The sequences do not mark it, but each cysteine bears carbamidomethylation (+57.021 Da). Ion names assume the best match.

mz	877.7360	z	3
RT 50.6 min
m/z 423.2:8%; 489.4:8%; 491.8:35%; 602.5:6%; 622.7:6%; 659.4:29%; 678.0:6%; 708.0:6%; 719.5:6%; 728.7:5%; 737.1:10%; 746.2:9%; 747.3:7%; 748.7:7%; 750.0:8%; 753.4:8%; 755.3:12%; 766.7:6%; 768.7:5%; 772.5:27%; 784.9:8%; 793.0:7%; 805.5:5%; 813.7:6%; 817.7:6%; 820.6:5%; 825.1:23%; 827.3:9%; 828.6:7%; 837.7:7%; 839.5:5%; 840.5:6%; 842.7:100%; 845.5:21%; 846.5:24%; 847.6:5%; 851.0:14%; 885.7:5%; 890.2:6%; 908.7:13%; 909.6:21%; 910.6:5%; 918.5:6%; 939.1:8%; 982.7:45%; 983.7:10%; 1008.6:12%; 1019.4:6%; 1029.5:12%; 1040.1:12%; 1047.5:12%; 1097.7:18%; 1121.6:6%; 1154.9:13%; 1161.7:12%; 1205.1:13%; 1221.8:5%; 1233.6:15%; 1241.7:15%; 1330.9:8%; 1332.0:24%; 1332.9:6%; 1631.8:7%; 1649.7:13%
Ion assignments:
489.4,y4
491.8,y9(2+)
602.5,y5
622.7,b12-H2O(2+)
659.4,y6
755.3,b8
772.5,y7
793.0,y15(2+)
885.7,y8
918.5,b9
939.1,y17(2+)
982.7,y9
983.7,y9 iso1
1019.4,a10
1029.5,b10-H2O
1040.1,y19(2+)
1047.5,b10
1097.7,y10
1154.9,y11
1161.7,y22(2+)
1205.1,y23(2+)
1233.6,y24(2+)
1241.7,y12
1649.7,b16
Sequence: (+27.99)-HGSGADSDYENTQSGDPLLGLEGKR (moderate)
Measured neutral mass: 2630.186 Da

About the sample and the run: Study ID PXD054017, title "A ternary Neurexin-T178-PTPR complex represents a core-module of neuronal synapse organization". Species in the dataset: Mus musculus and Rattus norvegicus. Sample conditions: material: brain membrane fraction; treatment: affinity purification with anti-GBRG2; method: Orbitrap Elite, CID top10. Enzymatic digestion was performed using trypsin. The fragment scans are low resolution (about ±0.5 m/z).